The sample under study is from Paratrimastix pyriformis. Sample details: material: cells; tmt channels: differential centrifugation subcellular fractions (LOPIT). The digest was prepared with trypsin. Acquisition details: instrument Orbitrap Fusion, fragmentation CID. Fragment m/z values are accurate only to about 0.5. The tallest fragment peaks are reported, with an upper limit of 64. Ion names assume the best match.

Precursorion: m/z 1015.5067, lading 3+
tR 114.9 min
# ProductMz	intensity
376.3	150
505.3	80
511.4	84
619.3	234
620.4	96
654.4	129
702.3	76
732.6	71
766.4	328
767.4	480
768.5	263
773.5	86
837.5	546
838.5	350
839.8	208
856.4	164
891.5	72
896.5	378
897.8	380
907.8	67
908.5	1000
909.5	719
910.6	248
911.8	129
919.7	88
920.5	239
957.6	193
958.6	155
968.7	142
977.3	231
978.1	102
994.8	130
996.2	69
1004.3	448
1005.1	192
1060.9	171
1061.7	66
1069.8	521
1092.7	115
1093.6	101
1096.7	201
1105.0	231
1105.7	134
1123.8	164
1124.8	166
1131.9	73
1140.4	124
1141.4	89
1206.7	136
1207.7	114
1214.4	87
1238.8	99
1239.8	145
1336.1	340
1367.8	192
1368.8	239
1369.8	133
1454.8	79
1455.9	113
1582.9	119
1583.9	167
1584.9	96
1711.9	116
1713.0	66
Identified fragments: y1 376.3 | y2 505.3 | y7++ 511.4 | y3 619.3 | y3 13C 620.4 | b4 654.4 | y4 766.4 | b5 767.4 | b5 13C 768.5 | y5 837.5 | y5 13C 838.5 | y6-NH3 891.5 | b6 896.5 | y6 908.5 | y6 13C 909.5 | b15++ 977.3 | y8 1092.7 | y8 13C 1093.6 | b18++ 1105.0 | b8-H2O 1105.7 | b8 1123.8 | b19++ 1140.4 | y9 1206.7 | y9 13C 1207.7 | b9 1238.8 | b10 1367.8 | b11 1454.8 | b12 1582.9
Best candidate: [TMT6plex]-GYGFIELNDESQQQNAIAAM[Oxidation]NEK[TMT6plex] (prob. 0.99)
Formula: C125[13C]8H208N32[15N]2O45S
Matched intensity: 53%
Bonds covered: 17 of 22
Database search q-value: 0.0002
Protein match: Glycine-rich RNA binding protein (PAPYR_9071, A0ABQ8U990)
Residues: 491-513
Measured neutral mass: 3043.498 Da
Residues the ladder does not order: G1-F4, L7-N8